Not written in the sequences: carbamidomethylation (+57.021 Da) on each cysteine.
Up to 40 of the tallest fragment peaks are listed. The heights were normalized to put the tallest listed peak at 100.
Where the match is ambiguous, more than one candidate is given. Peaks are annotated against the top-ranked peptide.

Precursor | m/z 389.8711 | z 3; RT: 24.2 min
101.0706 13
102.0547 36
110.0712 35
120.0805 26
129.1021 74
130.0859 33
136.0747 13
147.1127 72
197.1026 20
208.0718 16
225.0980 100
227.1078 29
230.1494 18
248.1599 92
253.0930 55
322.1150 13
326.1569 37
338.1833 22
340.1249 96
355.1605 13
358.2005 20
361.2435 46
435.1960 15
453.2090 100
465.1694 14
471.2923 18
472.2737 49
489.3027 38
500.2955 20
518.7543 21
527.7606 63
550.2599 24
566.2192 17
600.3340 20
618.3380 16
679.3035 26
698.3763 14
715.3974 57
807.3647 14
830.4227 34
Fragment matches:
147.1127 y1
248.1599 y2
361.2435 y3
489.3027 y4
715.3974 y6
358.2005 y6++
830.4227 y7
527.7606 y9++
338.1833 b3
453.2090 b4
227.1078 b4++
550.2599 b5
679.3035 b6
807.3647 b7
129.1021 y1-H2O
130.0859 y1-NH3
230.1494 y2-H2O
471.2923 y4-H2O
472.2737 y4-NH3
600.3340 y5-H2O
698.3763 y6-NH3
518.7543 y9-H2O++
435.1960 b4-H2O
197.1026 internal SH-CO
225.0980 internal SH
253.0930 internal HD
322.1150 internal SHD-H2O
340.1249 internal SHD
355.1605 internal PEQ
101.0706 immonium Q
102.0547 immonium E
110.0712 immonium H
Sequences that fit:
1. LSHDPEQLTK | 99%
Modified residues: none
Formula: C50H82N14O18
Calculated mass: 1166.5932 Da
Mass error: -1.4 ppm
Cleavages seen: 8 of 9
Precursor neutral mass: 1166.591 Da

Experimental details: The sample under study is from Homo sapiens. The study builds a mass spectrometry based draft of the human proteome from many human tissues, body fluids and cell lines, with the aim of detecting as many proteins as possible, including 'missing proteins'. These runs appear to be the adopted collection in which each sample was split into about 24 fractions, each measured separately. The peptide ions were fragmented by HCD.